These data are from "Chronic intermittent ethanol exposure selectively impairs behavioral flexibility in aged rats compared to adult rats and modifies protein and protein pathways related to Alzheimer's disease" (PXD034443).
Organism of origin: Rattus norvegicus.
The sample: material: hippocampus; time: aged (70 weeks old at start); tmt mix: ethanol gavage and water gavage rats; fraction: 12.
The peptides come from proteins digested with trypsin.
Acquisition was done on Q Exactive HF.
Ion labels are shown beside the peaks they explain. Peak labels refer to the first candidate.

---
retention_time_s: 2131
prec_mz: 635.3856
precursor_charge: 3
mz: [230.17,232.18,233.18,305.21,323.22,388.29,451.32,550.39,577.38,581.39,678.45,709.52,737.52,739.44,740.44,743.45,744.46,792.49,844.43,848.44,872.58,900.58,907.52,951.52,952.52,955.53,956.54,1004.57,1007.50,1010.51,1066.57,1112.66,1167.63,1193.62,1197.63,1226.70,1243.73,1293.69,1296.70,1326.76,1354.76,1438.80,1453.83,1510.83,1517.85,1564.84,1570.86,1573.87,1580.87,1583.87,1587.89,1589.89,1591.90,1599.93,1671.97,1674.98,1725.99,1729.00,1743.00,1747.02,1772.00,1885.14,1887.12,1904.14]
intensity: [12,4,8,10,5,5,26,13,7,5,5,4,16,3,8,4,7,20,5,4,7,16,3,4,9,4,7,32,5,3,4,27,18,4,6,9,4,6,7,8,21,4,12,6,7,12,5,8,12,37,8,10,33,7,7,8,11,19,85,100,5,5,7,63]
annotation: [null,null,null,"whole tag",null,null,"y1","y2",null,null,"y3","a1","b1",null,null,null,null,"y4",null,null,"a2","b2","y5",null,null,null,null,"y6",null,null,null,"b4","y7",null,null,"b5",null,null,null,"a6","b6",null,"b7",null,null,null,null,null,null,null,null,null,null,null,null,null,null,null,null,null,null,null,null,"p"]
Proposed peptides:
1. (tmtpro)-K(tmtpro)YPDNQVK(tmtpro) (prob. 0.99)
Formula: C68[13C]21H145N15[15N]6O23 | Calculated mass: 1903.1349 Da | Mass error: +0.0 ppm | Intensity explained: 37% | Backbone bonds with an ion: 7 of 7 | From protein: Dedicator of cytokinesis 10 (Dock10, A0ABK0KZN9) | Position in protein: 2103-2110 | Species: Rattus norvegicus